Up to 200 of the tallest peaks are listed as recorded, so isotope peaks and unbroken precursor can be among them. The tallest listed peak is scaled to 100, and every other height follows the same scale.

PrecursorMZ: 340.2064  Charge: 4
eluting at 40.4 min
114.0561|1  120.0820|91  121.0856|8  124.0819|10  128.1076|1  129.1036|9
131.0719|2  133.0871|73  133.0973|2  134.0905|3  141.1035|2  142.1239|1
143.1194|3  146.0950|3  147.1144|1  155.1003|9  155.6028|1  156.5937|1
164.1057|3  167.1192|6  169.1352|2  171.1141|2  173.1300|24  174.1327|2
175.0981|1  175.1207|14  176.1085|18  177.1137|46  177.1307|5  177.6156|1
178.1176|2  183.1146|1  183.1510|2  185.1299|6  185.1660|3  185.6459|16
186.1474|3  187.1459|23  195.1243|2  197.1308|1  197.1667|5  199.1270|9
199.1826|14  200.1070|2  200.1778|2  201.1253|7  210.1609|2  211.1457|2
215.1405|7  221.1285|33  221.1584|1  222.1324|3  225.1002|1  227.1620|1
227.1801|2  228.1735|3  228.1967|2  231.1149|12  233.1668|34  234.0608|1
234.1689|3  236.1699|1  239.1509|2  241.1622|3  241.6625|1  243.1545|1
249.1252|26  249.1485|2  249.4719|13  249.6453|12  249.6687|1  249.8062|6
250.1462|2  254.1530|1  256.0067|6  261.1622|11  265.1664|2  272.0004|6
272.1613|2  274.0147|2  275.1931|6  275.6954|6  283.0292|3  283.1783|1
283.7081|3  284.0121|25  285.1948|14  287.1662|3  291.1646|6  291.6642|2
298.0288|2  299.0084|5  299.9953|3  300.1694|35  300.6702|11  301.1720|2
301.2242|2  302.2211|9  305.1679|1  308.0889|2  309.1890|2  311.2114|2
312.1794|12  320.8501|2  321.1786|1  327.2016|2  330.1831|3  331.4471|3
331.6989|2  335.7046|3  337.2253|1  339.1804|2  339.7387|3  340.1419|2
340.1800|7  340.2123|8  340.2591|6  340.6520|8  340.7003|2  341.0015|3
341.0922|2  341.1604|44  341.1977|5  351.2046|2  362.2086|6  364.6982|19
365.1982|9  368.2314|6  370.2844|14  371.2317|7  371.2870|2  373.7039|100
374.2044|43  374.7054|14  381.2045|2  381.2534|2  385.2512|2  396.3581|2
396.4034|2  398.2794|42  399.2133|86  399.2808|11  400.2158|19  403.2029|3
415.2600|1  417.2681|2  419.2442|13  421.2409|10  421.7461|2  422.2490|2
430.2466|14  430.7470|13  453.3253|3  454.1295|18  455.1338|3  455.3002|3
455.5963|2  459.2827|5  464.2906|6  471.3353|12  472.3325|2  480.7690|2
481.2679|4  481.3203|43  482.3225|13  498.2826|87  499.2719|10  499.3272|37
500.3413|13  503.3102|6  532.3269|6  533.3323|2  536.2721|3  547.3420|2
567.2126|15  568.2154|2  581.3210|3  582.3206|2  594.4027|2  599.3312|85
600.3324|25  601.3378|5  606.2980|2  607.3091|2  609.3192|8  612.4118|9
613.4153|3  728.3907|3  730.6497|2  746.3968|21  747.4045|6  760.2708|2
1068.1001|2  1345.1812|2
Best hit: KVGITLFTVSHR
Confidence: confident
Modifications: none | Elemental formula: C62H104N18O16 | Theoretical neutral mass: 1356.7878 Da | Precursor mass error: +6.4 ppm | Share of listed intensity explained: 66% | Organism: Homo sapiens | Neutral mass: 1356.796 Da | Stretches of unproven order: K1-V2
Assignments: {"175.12": "y1", "312.18": "y2", "156.59": "y2²⁺", "399.21": "y3", "498.28": "y4", "249.65": "y4²⁺", "599.33": "y5", "300.17": "y5²⁺", "746.40": "y6", "373.70": "y6²⁺", "249.47": "y6³⁺", "430.25": "y7²⁺", "287.17": "y7³⁺", "480.77": "y8²⁺", "320.85": "y8³⁺", "228.17": "b2", "285.19": "b3", "398.28": "b4", "499.33": "b5", "612.41": "b6", "381.20": "y3-H2O", "581.32": "y5-H2O", "291.16": "y5-H2O²⁺", "728.39": "y6-H2O", "364.70": "y6-H2O²⁺", "421.24": "y7-H2O²⁺", "210.16": "b2-H2O", "211.15": "b2-NH3", "381.25": "b4-NH3", "481.32": "b5-H2O", "241.16": "b5-H2O²⁺", "594.40": "b6-H2O", "200.18": "a2", "370.28": "a4", "471.34": "a5", "335.70": "parent-H2O⁴⁺", "143.12": "int. GI-CO", "171.11": "int. GI", "173.13": "int. TV-CO", "183.11": "int. TV-H2O", "187.15": "int. IT-CO", "197.13": "int. IT-H2O", "201.13": "int. TV", "215.14": "int. IT", "221.13": "int. FT-CO", "225.10": "int. SH", "231.11": "int. FT-H2O", "233.17": "int. LF-CO", "249.13": "int. FT", "254.15": "int. GIT-H2O", "261.16": "int. LF", "272.16": "int. GIT", "362.21": "int. TLF", "371.23": "int. VGIT", "120.08": "Imm-F", "121.09": "Imm-F iso1", "174.13": "int. TV-CO iso1", "222.13": "int. FT-CO iso1", "234.17": "int. LF-CO iso1", "241.66": "b5-H2O²⁺ iso1", "249.81": "y6³⁺ iso1", "250.15": "y4²⁺ iso1", "291.66": "y5-H2O²⁺ iso1", "300.67": "y5²⁺ iso1", "301.17": "y5²⁺ iso2", "365.20": "y6-H2O²⁺ iso1", "371.29": "a4 iso1", "374.20": "y6²⁺ iso1", "374.71": "y6²⁺ iso2", "399.28": "b4 iso1", "400.22": "y3 iso1", "421.75": "y7-H2O²⁺ iso1", "430.75": "y7²⁺ iso1", "482.32": "b5-H2O iso1", "582.32": "y5-H2O iso1", "600.33": "y5 iso1", "601.34": "y5 iso2", "613.42": "b6 iso1", "747.40": "y6 iso1"}

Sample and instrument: The sample originates from Homo sapiens. Proteolysis: trypsin. Peptides were fragmented with HCD.